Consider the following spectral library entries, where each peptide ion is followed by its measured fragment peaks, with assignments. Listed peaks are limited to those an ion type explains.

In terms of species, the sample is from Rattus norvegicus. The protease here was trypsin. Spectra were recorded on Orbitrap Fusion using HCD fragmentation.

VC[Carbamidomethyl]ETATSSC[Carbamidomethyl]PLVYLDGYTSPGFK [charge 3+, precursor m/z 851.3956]
133.043 = 166 C(cam) immonium / 136.076 = 552 Y immonium / 147.113 = 50 y(1) / 183.149 = 304 PL-CO internal /
211.144 = 198 PL internal / 232.111 = 48 a(2) / 235.144 = 58 VY-CO internal / 260.106 = 209 b(2) /
263.139 = 57 VY internal / 277.155 = 71 y(2)-NH3 / 290.081 = 55 C[Carbamidomethyl]E internal / 294.181 = 49 y(2) /
310.213 = 131 PLV internal / 371.175 = 61 C[Carbamidomethyl]PL internal / 389.145 = 83 b(3) / 392.183 = 72 YLD internal /
448.255 = 712 y(4) / 490.192 = 114 b(4) / 535.288 = 278 y(5) / 561.233 = 133 b(5) /
636.335 = 296 y(6) / 662.281 = 120 b(6) / 731.302 = 71 b(7)-H2O / 749.312 = 52 b(7) /
778.905 = 77 y(14)^2 / 799.397 = 170 y(7) / 818.336 = 83 b(8)-H2O / 856.419 = 659 y(8) /
971.446 = 999 y(9) / 978.364 = 212 b(9)-H2O / 996.374 = 305 b(9) / 1084.530 = 535 y(10) /
1188.501 = 71 b(11)-H2O / 1206.513 = 171 b(11) / 1229.583 = 71 y(11)-H2O / 1247.593 = 865 y(11) /
1287.568 = 59 b(12)-H2O / 1305.580 = 101 b(12) / 1346.663 = 255 y(12) / 1556.801 = 127 y(14)
Posterior probability: 99%

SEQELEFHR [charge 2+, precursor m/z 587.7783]
110.071 = 226 H immonium / 112.087 = 153 R-NH3 immonium / 120.081 = 224 F immonium / 175.119 = 652 y(1) /
189.088 = 671 a(2) / 217.082 = 467 b(2) / 258.109 = 230 EQ internal / 312.177 = 157 y(2) /
345.138 = 217 b(3) / 459.247 = 530 y(3) / 470.738 = 446 y(7)-H2O^2 / 471.227 = 711 y(7)-NH3^2 /
474.183 = 232 b(4) / 479.740 = 211 y(7)^2 / 701.373 = 999 y(5) / 830.407 = 796 y(6) /
941.451 = 416 y(7)-NH3 / 958.467 = 757 y(7)
Posterior probability: 99%

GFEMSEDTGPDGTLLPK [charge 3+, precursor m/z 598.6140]
120.081 = 511 F immonium / 127.087 = 70 GP-CO internal / 129.102 = 113 y(1)-H2O / 130.087 = 62 y(1)-NH3 /
147.113 = 133 y(1) / 155.082 = 73 GP internal / 177.102 = 999 a(2) / 185.092 = 90 PD-CO internal /
189.088 = 55 SE-CO internal / 199.072 = 68 SE-H2O internal / 205.097 = 487 b(2) / 213.087 = 111 PD internal /
217.082 = 186 SE internal / 226.155 = 125 y(2)-H2O / 244.166 = 819 y(2) / 270.109 = 74 GPD internal /
277.118 = 97 FE internal / 332.109 = 109 SED internal / 334.140 = 270 b(3) / 357.252 = 152 y(3) /
411.739 = 46 y(8)-H2O^2 / 412.233 = 49 y(8)-NH3^2 / 420.745 = 446 y(8)^2 / 433.155 = 47 SEDT internal /
449.256 = 81 y(9)^2 / 470.330 = 49 y(4) / 484.238 = 48 PDGTL internal / 548.280 = 47 y(11)-H2O^2 /
552.208 = 61 b(5) / 628.402 = 233 y(6) / 743.436 = 242 y(7) / 822.461 = 44 y(8)-H2O /
840.481 = 383 y(8) / 897.504 = 255 y(9) / 998.544 = 94 y(10) / 1113.585 = 97 y(11) /
1329.667 = 61 y(13)
Posterior probability: 99%